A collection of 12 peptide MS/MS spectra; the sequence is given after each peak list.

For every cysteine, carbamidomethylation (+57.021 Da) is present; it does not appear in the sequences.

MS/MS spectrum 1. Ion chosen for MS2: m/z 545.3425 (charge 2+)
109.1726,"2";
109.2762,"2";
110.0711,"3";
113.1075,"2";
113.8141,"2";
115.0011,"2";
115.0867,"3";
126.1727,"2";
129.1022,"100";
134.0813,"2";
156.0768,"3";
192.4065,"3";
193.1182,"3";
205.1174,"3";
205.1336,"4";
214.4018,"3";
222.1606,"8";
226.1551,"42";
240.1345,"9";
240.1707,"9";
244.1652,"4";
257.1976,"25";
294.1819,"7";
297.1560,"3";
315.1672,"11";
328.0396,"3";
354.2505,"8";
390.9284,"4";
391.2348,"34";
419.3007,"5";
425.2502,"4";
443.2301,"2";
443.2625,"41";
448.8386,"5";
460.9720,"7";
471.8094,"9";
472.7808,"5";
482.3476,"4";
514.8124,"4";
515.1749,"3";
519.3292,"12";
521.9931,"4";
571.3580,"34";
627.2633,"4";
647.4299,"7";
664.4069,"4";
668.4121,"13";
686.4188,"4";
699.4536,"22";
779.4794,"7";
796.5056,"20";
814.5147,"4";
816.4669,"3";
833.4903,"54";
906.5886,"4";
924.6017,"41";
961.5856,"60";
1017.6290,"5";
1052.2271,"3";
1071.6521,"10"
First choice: KKGEKKPKF, 99%
Share of listed intensity explained: 65% | Bonds covered: 7 of 8 | Source protein: Large ribosomal subunit protein eL6 (rpl-6, P47991) | Position in protein: 31-39 | Organism: Caenorhabditis elegans | Precursor neutral mass: 1088.670 Da
Fragment assignments: 294.18 [y2]; 391.23 [y3]; 519.33 [y4]; 647.43 [y5]; 833.49 [y7]; 961.59 [y8]; 257.20 [b2]; 443.26 [b4]; 571.36 [b5]; 699.45 [b6]; 796.51 [b7]; 924.60 [b8]; 816.47 [y7-NH3]; 472.78 [y8-NH3^2+]; 240.17 [b2-NH3]; 425.25 [b4-H2O]; 779.48 [b7-NH3]; 906.59 [b8-H2O]; 226.16 [int KP]; 297.16 [int KGE-H2O]; 315.17 [int KGE]; 354.25 [int KKP]; 482.35 [int KKPK]

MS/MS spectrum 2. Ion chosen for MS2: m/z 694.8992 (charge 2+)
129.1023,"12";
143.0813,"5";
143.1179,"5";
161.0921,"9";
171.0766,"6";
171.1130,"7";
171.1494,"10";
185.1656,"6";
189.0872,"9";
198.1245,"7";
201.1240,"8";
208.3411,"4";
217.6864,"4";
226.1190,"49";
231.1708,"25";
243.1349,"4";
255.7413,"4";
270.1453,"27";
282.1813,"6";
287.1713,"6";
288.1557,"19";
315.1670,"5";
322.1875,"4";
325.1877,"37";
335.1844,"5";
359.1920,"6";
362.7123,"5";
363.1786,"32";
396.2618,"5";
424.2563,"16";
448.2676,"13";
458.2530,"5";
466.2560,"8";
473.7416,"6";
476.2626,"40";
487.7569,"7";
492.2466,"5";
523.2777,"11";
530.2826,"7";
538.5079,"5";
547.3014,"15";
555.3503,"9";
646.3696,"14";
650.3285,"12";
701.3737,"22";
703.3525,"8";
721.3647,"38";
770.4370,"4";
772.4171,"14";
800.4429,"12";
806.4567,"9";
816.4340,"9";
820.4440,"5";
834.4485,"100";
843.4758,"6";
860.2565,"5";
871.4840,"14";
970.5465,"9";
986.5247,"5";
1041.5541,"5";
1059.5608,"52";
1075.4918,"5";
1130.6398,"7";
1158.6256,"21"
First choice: STVAPGHAIPQVVL, 99%
Share of listed intensity explained: 70% | Bonds covered: 9 of 13 | Source protein: Sidoreflexin (sfxn-1.4, Q18666) | Position in protein: 224-237 | Organism: Caenorhabditis elegans | Precursor neutral mass: 1387.784 Da
Fragment assignments: 231.17 [y2]; 555.35 [y5]; 189.09 [b2]; 288.16 [b3]; 359.19 [b4]; 650.33 [b7]; 721.36 [b8]; 834.45 [b9]; 466.26 [b10^2+]; 1059.56 [b11]; 530.28 [b11^2+]; 1158.63 [b12]; 171.08 [b2-H2O]; 270.15 [b3-H2O]; 703.35 [b8-H2O]; 816.43 [b9-H2O]; 1041.55 [b11-H2O]; 161.09 [a2]; 806.46 [a9]; 1130.64 [a12]; 143.12 [int VA-CO]; 171.11 [int VA]; 198.12 [int PQ-CO]; 201.12 [int TV]; 226.12 [int PQ]; 282.18 [int AIP]; 322.19 [int HAI]; 325.19 [int PQV]; 363.18 [int APGH]; 424.26 [int PQVV]; 476.26 [int PGHAI]

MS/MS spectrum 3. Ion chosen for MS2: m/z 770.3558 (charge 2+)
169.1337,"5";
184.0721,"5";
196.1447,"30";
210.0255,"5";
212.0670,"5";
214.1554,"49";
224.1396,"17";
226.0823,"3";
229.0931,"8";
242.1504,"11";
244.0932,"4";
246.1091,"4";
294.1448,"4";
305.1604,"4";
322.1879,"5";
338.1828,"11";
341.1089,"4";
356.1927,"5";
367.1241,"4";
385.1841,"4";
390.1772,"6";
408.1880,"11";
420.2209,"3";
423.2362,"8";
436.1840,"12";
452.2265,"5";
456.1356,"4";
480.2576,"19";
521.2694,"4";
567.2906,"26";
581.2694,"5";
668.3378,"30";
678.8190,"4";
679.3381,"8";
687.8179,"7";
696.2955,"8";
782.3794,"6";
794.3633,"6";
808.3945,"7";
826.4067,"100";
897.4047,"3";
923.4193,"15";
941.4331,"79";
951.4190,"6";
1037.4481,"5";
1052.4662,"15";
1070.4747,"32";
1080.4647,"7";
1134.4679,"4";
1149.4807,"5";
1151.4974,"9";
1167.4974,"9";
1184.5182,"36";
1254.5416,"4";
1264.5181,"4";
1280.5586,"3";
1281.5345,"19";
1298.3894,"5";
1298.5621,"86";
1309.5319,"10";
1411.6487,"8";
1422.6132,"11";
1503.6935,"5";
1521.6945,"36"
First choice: QLNNEDGTTSGTRF, 99%
Share of listed intensity explained: 73% | Bonds covered: 12 of 13 | Source protein: Membrane transporter protein (CELE_T16A9.5, Q22524) | Position in protein: 172-185 | Organism: Caenorhabditis elegans | Precursor neutral mass: 1538.697 Da
Fragment assignments: 322.19 [y2]; 423.24 [y3]; 480.26 [y4]; 567.29 [y5]; 668.34 [y6]; 826.41 [y8]; 941.43 [y9]; 1070.47 [y10]; 1184.52 [y11]; 1298.56 [y12]; 1411.65 [y13]; 242.15 [b2]; 356.19 [b3]; 687.82 [b13^2+]; 305.16 [y2-NH3]; 808.39 [y8-H2O]; 923.42 [y9-H2O]; 1052.47 [y10-H2O]; 1167.50 [y11-NH3]; 1280.56 [y12-H2O]; 1281.53 [y12-NH3]; 224.14 [b2-H2O]; 338.18 [b3-H2O]; 452.23 [b4-H2O]; 581.27 [b5-H2O]; 696.30 [b6-H2O]; 214.16 [a2]; 226.08 [int NE-H2O]; 229.09 [int NN]; 244.09 [int NE]; 246.11 [int TSG]

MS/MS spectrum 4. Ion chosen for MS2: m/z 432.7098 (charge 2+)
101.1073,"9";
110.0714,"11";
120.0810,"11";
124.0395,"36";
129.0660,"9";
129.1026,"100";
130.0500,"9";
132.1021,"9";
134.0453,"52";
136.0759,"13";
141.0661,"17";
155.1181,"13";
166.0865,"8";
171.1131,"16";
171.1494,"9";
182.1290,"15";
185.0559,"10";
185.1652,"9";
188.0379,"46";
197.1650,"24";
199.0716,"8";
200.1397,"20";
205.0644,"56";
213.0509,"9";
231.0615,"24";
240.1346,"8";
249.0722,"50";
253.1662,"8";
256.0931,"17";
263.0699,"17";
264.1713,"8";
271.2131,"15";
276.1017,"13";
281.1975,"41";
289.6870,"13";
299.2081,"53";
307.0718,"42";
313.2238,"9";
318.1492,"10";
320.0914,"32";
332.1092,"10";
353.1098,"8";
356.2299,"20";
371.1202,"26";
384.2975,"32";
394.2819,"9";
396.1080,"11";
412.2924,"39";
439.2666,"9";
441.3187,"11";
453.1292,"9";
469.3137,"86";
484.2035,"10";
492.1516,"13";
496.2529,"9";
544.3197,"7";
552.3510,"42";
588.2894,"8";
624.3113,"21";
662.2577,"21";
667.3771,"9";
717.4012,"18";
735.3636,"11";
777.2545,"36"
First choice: KAVIGM[+15.9949]DD, 99%
Share of listed intensity explained: 43% | Bonds covered: 6 of 7 | Source protein: Uncharacterized protein R144.12 (R144.12, Q629J5) | Position in protein: 326-333 | Organism: Caenorhabditis elegans | Precursor neutral mass: 863.405 Da
Fragment assignments: 134.05 [y1]; 249.07 [y2]; 396.11 [y3]; 453.13 [y4]; 200.14 [b2]; 299.21 [b3]; 412.29 [b4]; 469.31 [b5]; 231.06 [y2-H2O]; 332.11 [y3-CH4SO]; 182.13 [b2-H2O]; 281.20 [b3-H2O]; 394.28 [b4-H2O]; 552.35 [b6-CH4SO]; 667.38 [b7-CH4SO]; 101.11 [a1]; 271.21 [a3]; 384.30 [a4]; 441.32 [a5]; 318.15 [int IGM[+15.9949]]; 320.09 [int GM[+15.9949]D]

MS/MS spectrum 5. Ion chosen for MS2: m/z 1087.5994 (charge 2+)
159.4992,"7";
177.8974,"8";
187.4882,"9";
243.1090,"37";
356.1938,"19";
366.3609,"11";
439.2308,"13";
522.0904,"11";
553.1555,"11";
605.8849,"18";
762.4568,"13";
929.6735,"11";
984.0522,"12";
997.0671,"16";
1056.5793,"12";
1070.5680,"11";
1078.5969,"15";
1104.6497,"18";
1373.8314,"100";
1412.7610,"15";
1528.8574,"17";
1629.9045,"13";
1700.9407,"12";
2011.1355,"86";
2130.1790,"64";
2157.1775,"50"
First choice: NQITATGDIRGIATPIITRY, 90%
Share of listed intensity explained: 49% | Bonds covered: 7 of 19 | Source protein: Uncharacterized protein R144.12 (R144.12, Q629J5) | Position in protein: 293-312 | Organism: Caenorhabditis elegans | Precursor neutral mass: 2173.184 Da
Fragment assignments: 439.23 [y3]; 762.46 [y6]; 1104.65 [y10]; 1373.83 [y12]; 243.11 [b2]; 356.19 [b3]; 1070.57 [b10]; 1412.76 [b14]; 997.07 [b19^2+]; 1528.86 [y14-NH3]; 1629.90 [y15-NH3]; 1700.94 [y16-NH3]; 1078.60 [parent-H2O^2+]

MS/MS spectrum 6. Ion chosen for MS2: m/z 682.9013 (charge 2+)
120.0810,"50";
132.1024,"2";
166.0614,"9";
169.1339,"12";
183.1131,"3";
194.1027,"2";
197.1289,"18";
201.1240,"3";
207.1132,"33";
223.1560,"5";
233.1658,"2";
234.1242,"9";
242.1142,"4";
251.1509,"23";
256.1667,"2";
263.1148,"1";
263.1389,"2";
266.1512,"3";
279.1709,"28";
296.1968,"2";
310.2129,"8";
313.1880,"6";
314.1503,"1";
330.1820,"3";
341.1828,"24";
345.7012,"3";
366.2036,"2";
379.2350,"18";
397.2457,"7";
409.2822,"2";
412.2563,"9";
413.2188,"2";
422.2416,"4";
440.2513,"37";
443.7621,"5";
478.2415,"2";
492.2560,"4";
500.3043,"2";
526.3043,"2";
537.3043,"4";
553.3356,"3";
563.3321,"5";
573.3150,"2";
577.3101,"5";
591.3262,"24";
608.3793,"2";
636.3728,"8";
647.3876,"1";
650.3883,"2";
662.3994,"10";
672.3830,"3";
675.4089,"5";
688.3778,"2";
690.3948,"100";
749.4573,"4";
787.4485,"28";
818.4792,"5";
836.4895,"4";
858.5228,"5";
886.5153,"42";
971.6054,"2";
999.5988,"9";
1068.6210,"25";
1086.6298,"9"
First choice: IHPSGVVPVLSFL, 99%
Share of listed intensity explained: 78% | Bonds covered: 9 of 12 | Source protein: NADH dehydrogenase [ubiquinone] iron-sulfur protein 3, mitochondrial (nuo-2, Q86NC2) | Position in protein: 85-97 | Organism: Caenorhabditis elegans | Precursor neutral mass: 1363.788 Da
Fragment assignments: 132.10 [y1]; 279.17 [y2]; 366.20 [y3]; 675.41 [y6]; 251.15 [b2]; 492.26 [b5]; 591.33 [b6]; 690.39 [b7]; 345.70 [b7^2+]; 787.45 [b8]; 886.52 [b9]; 443.76 [b9^2+]; 999.60 [b10]; 500.30 [b10^2+]; 1086.63 [b11]; 573.32 [b6-H2O]; 672.38 [b7-H2O]; 1068.62 [b11-H2O]; 223.16 [a2]; 563.33 [a6]; 662.40 [a7]; 858.52 [a9]; 971.61 [a10]; 169.13 [int VP-CO]; 183.11 [int LS-H2O]; 197.13 [int VP]; 201.12 [int LS]; 242.11 [int PSG]; 256.17 [int GVV]; 296.20 [int VVP]; 310.21 [int PVL]; 341.18 [int PSGV]; 397.25 [int PVLS]; 409.28 [int VPVL]; 440.25 [int PSGVV]; 537.30 [int PSGVVP]; 120.08 [immonium F]

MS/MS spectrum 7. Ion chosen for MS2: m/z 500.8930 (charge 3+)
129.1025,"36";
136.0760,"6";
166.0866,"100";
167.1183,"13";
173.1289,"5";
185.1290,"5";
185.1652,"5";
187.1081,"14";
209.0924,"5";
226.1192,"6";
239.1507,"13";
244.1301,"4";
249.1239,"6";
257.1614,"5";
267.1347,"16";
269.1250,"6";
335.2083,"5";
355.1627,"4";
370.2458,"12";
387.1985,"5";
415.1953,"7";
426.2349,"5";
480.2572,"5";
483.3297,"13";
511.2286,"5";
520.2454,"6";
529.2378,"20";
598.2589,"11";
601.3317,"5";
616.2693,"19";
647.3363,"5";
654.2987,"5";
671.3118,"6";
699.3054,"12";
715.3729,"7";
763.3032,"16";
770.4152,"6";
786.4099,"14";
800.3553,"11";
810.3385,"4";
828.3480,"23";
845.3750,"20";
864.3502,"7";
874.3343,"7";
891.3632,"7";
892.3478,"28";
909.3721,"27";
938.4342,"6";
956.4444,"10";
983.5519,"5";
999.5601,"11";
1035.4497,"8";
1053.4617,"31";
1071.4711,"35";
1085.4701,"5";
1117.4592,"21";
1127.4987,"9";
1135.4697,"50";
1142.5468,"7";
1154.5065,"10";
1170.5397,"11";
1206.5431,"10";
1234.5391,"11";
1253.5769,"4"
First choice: ERENSM[+15.9949]EKDVTF, 99%
Share of listed intensity explained: 54% | Bonds covered: 8 of 11 | Source protein: Complex I assembly factor TIMMDC1, mitochondrial (CELE_Y38F2AR.3, I2HAE1) | Position in protein: 74-85 | Organism: Caenorhabditis elegans | Precursor neutral mass: 1499.657 Da
Fragment assignments: 166.09 [y1]; 267.13 [y2]; 415.20 [b3]; 529.24 [b4]; 616.27 [b5]; 763.30 [b6]; 892.35 [b7]; 1135.47 [b9]; 1234.54 [b10]; 249.12 [y2-H2O]; 269.13 [b2-NH3]; 511.23 [b4-H2O]; 598.26 [b5-H2O]; 699.31 [b6-CH4SO]; 828.35 [b7-CH4SO]; 874.33 [b7-H2O]; 956.44 [b8-CH4SO]; 1071.47 [b9-CH4SO]; 1117.46 [b9-H2O]; 1170.54 [b10-CH4SO]; 387.20 [a3]; 864.35 [a7]; 1206.54 [a10]; 244.13 [int KD]

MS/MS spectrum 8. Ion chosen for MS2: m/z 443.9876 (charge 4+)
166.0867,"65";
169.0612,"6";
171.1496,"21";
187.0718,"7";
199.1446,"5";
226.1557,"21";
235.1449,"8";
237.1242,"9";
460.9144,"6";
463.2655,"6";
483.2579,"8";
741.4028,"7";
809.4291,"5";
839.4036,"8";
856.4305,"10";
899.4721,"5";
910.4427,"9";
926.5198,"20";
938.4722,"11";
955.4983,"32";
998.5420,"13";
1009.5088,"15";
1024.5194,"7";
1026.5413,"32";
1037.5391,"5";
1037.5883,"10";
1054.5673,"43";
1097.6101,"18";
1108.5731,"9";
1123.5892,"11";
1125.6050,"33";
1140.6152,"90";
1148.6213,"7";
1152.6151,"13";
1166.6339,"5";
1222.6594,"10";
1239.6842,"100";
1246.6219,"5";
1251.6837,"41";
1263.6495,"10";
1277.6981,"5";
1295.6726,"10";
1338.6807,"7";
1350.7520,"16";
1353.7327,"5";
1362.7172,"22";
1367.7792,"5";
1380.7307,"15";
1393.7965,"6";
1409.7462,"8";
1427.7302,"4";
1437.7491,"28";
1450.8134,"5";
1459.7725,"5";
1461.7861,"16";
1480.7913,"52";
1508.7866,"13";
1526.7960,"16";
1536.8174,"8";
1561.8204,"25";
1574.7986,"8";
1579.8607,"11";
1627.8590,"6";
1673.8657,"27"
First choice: VVDRAVREEAPKEGAF, 99%
Share of listed intensity explained: 29% | Bonds covered: 10 of 15 | Source protein: Fcf2 pre-rRNA processing C-terminal domain-containing protein (CELE_Y49F6B.2, Q9N4U1) | Position in protein: 48-63 | Organism: Caenorhabditis elegans | Precursor neutral mass: 1771.921 Da
Fragment assignments: 166.09 [y1]; 237.12 [y2]; 1459.77 [y13]; 1574.80 [y14]; 1673.87 [y15]; 199.14 [b2]; 463.27 [b8^2+]; 1054.57 [b9]; 1125.61 [b10]; 1222.66 [b11]; 1350.75 [b12]; 1536.82 [b14]; 1037.54 [b9-NH3]; 1108.57 [b10-NH3]; 1461.79 [b13-H2O]; 171.15 [a2]; 1097.61 [a10]; 483.26 [int PKEGA]

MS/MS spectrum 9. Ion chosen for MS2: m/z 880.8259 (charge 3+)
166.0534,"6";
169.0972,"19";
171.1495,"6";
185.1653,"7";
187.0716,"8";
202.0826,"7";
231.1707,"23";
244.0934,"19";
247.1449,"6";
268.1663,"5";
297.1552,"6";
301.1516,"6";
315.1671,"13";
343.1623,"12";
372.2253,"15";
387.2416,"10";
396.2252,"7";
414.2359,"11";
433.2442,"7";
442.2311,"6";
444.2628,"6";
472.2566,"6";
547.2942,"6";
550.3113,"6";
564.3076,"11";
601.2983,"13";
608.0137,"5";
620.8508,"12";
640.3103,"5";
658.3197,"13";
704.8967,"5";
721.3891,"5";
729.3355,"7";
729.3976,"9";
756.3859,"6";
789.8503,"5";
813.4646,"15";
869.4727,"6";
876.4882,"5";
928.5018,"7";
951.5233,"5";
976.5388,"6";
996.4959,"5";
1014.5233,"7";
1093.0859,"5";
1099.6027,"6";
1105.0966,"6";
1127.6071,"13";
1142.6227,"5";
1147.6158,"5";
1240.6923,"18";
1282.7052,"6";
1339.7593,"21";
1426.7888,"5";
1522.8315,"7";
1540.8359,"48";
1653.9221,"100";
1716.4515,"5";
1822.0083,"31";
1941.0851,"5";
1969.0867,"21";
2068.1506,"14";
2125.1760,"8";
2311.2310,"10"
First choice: KKDPSKENSIIVSNIPAFVGEGVVL, 99%
Share of listed intensity explained: 74% | Bonds covered: 14 of 24 | Source protein: Ribosomal RNA-processing protein 7 homolog (ZC434.4, Q23314) | Position in protein: 48-72 | Organism: Caenorhabditis elegans | Precursor neutral mass: 2639.456 Da
Fragment assignments: 231.17 [y2]; 372.23 [b3]; 1014.52 [b9]; 1127.61 [b10]; 564.31 [b10^2+]; 1240.69 [b11]; 620.85 [b11^2+]; 1339.76 [b12]; 1426.79 [b13]; 1540.84 [b14]; 1653.92 [b15]; 1822.01 [b17]; 1969.09 [b18]; 2068.15 [b19]; 2125.18 [b20]; 2311.23 [b22]; 704.90 [b13-H2O^2+]; 1522.83 [b14-H2O]; 976.54 [b18-NH3^2+]; 1147.62 [b22-NH3^2+]; 1941.09 [a18]; 169.10 [int PA]; 187.07 [int GE]; 202.08 [int NS]; 244.09 [int EN]; 247.14 [int FV]; 297.16 [int NSI-H2O]; 301.15 [int VSN]; 315.17 [int NSI]; 343.16 [int VGEG]; 396.23 [int NIPA]; 414.24 [int IVSN]; 442.23 [int PSKE]; 472.26 [int PAFVG]; 601.30 [int PAFVGE]

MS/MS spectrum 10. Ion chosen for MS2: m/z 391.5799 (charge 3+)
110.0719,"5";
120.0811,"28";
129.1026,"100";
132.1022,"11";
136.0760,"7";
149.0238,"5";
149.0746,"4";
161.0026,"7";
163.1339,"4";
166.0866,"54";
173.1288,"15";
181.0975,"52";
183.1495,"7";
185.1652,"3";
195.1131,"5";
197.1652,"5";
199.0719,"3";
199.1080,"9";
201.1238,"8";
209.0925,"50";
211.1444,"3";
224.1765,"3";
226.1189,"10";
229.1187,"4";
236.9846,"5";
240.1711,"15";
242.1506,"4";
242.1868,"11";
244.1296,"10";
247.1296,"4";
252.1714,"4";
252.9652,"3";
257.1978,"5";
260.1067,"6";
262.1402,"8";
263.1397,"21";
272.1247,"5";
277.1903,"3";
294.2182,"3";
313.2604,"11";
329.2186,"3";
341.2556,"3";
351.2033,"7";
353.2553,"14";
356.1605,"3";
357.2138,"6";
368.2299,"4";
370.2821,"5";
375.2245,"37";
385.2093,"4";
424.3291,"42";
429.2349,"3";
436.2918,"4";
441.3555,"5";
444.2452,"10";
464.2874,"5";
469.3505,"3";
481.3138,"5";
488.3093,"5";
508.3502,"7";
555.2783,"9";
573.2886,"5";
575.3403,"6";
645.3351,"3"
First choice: KKIVESIKDL, 99%
Share of listed intensity explained: 33% | Bonds covered: 8 of 9 | Source protein: Proliferating cell nuclear antigen (pcn-1, O02115) | Position in protein: 13-22 | Organism: Caenorhabditis elegans | Precursor neutral mass: 1171.718 Da
Fragment assignments: 132.10 [y1]; 247.13 [y2]; 375.22 [y3]; 488.31 [y4]; 575.34 [y5]; 257.20 [b2]; 129.10 [b2^2+]; 370.28 [b3]; 469.35 [b4]; 229.12 [y2-H2O]; 357.21 [y3-H2O]; 240.17 [b2-NH3]; 353.26 [b3-NH3]; 441.36 [a4]; 329.22 [int SIK]; 341.26 [int KIV]; 429.23 [int IVES]; 444.25 [int SIKD]

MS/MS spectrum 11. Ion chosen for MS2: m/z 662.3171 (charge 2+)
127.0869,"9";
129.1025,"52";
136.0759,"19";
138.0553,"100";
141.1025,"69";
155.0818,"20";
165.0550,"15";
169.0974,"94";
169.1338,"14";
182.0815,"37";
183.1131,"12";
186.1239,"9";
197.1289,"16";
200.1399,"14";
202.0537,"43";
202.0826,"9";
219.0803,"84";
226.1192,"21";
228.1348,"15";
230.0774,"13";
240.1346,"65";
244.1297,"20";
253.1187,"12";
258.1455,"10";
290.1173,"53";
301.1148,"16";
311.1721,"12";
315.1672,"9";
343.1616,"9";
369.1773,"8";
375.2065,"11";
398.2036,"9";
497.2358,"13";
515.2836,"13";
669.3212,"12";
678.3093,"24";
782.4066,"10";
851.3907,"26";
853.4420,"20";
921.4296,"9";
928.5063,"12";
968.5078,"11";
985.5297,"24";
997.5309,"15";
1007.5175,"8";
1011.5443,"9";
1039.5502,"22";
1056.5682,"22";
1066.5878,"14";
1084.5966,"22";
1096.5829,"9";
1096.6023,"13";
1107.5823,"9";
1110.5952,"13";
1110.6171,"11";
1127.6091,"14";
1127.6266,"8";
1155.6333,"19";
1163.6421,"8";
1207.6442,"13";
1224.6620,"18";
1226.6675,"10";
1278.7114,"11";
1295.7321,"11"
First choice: AM[+15.9949]AIDKPVNDAY, 99%
Share of listed intensity explained: 21% | Bonds covered: 6 of 11 | Source protein: Complex I assembly factor TIMMDC1, mitochondrial (CELE_Y38F2AR.3, I2HAE1) | Position in protein: 224-235 | Organism: Caenorhabditis elegans | Precursor neutral mass: 1322.620 Da
Fragment assignments: 182.08 [y1]; 253.12 [y2]; 678.31 [y6]; 921.43 [y8]; 219.08 [b2]; 290.12 [b3]; 155.08 [b2-CH4SO]; 226.12 [b3-CH4SO]; 1007.52 [b10-CH4SO]; 136.08 [immonium Y]

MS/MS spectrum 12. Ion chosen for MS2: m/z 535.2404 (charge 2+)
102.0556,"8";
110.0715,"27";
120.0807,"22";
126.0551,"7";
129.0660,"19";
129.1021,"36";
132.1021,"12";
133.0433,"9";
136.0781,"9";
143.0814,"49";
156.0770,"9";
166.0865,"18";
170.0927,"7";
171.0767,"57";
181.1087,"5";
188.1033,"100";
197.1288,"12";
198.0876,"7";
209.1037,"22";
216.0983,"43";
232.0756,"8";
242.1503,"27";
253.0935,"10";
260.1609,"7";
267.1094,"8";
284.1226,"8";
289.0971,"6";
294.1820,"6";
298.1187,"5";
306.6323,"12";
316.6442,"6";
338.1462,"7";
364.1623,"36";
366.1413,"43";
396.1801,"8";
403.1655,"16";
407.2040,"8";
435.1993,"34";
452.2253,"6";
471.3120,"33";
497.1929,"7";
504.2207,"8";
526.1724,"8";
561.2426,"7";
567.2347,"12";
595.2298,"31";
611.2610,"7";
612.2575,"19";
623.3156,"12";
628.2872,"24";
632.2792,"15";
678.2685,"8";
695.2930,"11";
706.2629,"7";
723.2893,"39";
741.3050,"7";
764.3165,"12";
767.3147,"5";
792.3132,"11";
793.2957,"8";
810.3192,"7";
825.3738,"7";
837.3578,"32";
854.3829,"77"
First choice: NTPEHACQL, 99%
Share of listed intensity explained: 52% | Bonds covered: 4 of 8 | Source protein: 14-3-3-like protein 1 (par-5, P41932) | Position in protein: 184-192 | Organism: Caenorhabditis elegans | Precursor neutral mass: 1068.466 Da
Fragment assignments: 132.10 [y1]; 260.16 [y2]; 628.29 [y5]; 854.38 [y7]; 216.10 [b2]; 810.32 [b7]; 242.15 [y2-H2O]; 403.17 [y3-NH3]; 611.26 [y5-NH3]; 837.36 [y7-NH3]; 198.09 [b2-H2O]; 561.24 [b5-H2O]; 632.28 [b6-H2O]; 316.64 [b6-H2O^2+]; 792.31 [b7-H2O]; 793.30 [b7-NH3]; 188.10 [a2]; 338.15 [int EHA]; 364.16 [int PEH]; 435.20 [int PEHA]; 497.19 [int HACQ]; 595.23 [int PEHAC]; 723.29 [int PEHACQ]; 102.06 [immonium E]; 110.07 [immonium H]; 133.04 [immonium C(cam)]

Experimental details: Taxon: Caenorhabditis elegans. The study asks whether the disordered C-terminal domain of the synaptonemal complex protein SYP-4 carries phosphorylation sites that regulate meiotic crossovers in C. elegans. HA-tagged SYP-4 was immunoprecipitated from meiotic nuclei of synchronised young adults (three biological replicates; two trypsin-digested, one chymotrypsin-digested) and analysed for phosphosites. There are no treatment or genotype comparisons. Cleavage enzyme: chymotrypsin.